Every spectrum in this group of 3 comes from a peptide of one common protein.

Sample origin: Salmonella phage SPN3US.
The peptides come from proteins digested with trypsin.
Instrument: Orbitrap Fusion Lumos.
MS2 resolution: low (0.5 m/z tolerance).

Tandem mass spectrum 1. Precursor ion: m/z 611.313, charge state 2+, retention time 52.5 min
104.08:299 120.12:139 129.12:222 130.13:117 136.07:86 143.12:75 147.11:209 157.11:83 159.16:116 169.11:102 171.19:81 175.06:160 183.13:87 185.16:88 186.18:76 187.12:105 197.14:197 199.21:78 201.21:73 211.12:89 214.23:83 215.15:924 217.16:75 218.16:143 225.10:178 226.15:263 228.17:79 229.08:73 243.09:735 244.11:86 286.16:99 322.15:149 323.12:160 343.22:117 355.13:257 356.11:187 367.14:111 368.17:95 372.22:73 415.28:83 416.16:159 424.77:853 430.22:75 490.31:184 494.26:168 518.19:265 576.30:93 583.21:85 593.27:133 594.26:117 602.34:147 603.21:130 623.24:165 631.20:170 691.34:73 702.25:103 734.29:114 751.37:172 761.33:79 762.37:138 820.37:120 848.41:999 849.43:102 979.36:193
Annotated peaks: {"104.08": "immonium M", "129.12": "y1-H2O+", "136.07": "immonium Y", "147.11": "y1+", "201.21": "y2-NH3+", "215.15": "a2+", "218.16": "y2+", "225.10": "b2-H2O+", "243.09": "b2+", "424.77": "y7++", "490.31": "y8++", "494.26": "y4+", "602.34": "precursor-H2O++", "623.24": "y5+", "734.29": "y6-NH3+", "751.37": "y6+", "848.41": "y7+", "849.43": "y7+ isotope", "979.36": "y8+"}
Possible peptides:
  ELMPQEYIAK [very strong]

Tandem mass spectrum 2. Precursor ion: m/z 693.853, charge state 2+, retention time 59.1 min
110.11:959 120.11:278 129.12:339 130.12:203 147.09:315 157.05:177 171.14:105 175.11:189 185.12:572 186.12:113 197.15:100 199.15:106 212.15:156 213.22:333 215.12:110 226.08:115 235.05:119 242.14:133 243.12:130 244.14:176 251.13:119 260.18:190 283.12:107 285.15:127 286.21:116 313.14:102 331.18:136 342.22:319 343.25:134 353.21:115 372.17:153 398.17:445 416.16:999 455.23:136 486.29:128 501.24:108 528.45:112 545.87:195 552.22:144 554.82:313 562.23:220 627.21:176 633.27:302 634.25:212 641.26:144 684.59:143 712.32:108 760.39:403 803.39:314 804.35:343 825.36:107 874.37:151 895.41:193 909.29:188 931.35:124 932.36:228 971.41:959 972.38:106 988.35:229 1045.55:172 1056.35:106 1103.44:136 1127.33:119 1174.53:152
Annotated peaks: {"110.11": "immonium H", "120.11": "immonium F", "129.12": "y1-H2O+", "147.09": "y1+", "242.14": "y2-H2O+", "251.13": "a2+", "260.18": "y2+", "313.14": "y3-H2O+", "331.18": "y3+", "398.17": "b3-H2O+ or b7++", "416.16": "b3+", "486.29": "y9++", "554.82": "y10++", "627.21": "b5+", "760.39": "y7+", "874.37": "y8+", "909.29": "b8+", "971.41": "y9+", "972.38": "y9+ isotope", "1056.35": "b9+", "1127.33": "b10+"}
Possible peptides:
  MFHPNPANFALK [very strong]

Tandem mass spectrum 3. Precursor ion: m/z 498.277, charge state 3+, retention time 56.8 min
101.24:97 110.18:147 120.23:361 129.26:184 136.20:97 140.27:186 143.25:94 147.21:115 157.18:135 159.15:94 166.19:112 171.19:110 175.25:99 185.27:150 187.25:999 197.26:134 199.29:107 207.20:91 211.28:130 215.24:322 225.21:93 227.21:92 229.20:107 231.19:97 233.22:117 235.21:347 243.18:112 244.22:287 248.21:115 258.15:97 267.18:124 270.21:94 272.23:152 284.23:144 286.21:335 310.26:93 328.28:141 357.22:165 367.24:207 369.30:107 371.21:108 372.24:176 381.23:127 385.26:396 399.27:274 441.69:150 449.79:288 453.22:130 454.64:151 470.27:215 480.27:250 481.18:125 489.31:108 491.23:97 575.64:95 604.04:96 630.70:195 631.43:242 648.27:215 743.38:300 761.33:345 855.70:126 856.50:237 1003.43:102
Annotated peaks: {"120.23": "immonium F", "147.21": "y1+", "187.25": "a2+", "215.24": "b2+", "244.22": "y2+", "286.21": "y7+++", "372.24": "y3+", "743.38": "y6+", "856.50": "y7+"}
Possible peptides:
  TLQFFINQEKPK [very strong]

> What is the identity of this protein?
Peptidase M15 (SPN3US_0158, G5DEQ1).

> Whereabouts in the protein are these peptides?
MFHPNPANFALK (1-12), ELMPQEYIAK (13-22), TLQFFINQEKPK (63-74).

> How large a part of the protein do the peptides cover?
34 of 171 residues (20%).